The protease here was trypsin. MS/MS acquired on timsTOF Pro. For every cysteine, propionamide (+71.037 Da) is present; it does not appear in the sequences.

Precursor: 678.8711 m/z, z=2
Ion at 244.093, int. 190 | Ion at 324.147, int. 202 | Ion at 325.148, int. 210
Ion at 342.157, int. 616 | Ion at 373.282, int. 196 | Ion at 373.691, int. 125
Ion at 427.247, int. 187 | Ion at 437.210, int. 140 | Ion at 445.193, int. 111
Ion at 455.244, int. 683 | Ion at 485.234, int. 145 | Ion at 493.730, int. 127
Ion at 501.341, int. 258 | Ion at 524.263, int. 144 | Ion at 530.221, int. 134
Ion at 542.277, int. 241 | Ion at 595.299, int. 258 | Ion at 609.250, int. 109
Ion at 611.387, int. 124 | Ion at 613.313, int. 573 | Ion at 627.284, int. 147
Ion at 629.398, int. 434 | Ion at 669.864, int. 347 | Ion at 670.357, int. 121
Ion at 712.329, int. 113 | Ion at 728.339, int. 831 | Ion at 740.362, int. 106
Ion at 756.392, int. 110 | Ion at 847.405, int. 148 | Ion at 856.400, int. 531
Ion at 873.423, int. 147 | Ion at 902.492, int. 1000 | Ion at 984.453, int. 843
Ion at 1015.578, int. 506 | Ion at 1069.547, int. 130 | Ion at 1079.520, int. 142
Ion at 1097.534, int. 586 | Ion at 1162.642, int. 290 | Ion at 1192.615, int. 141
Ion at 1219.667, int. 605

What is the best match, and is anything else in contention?
HGFLSADQQLIK (near certain)

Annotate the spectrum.
y8 = 902.492, b9 = 984.453, b7 = 728.339, b4 = 455.244, b3 = 342.157, y11 = 1219.667, b10 = 1097.534, b6 = 613.313, b8 = 856.400, y9 = 1015.578, y5 = 629.398, precursor-H2O++ = 669.864, y10 = 1162.642, y4 = 501.341, b6-H2O = 595.299, b5 = 542.277, b3-H2O = 324.147, y3 = 373.282, internal-DQ = 244.093, a4 = 427.247, internal-DQQL = 485.234, b5-H2O = 524.263, b10-H2O = 1079.520, b11-H2O = 1192.615, a10 = 1069.547, precursor-NH3++ = 670.357